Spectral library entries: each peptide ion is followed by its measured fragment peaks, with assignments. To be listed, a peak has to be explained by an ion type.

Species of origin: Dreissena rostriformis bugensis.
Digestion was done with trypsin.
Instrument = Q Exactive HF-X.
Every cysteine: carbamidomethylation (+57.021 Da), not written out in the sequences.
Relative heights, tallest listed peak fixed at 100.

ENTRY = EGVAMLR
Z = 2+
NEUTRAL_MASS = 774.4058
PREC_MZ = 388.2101
           peak_mz relative abundance              label
========================================================
           102.055                  7                 a1
           104.053                  5         M immonium
           129.102                 41         int(GV-CO)
           143.118                 13         int(VA-CO)
           157.097                  4            int(GV)
           158.092                  6             y1-NH3
           159.076                  4                 a2
           169.061                 15             b2-H2O
           171.113                  6            int(VA)
           175.090                  5         int(AM-CO)
           175.119                 41                 y1
           187.071                 12                 b2
           203.085                  5            int(AM)
           268.129                 17             b3-H2O
           271.177                 14             y2-NH3
           288.203                 42                 y2
           339.166                 11             b4-H2O
           402.216                  4             y3-NH3
           419.241                 48                 y3
           490.281                100                 y4
           646.371                  8                 y6
END
Confidence: 0.99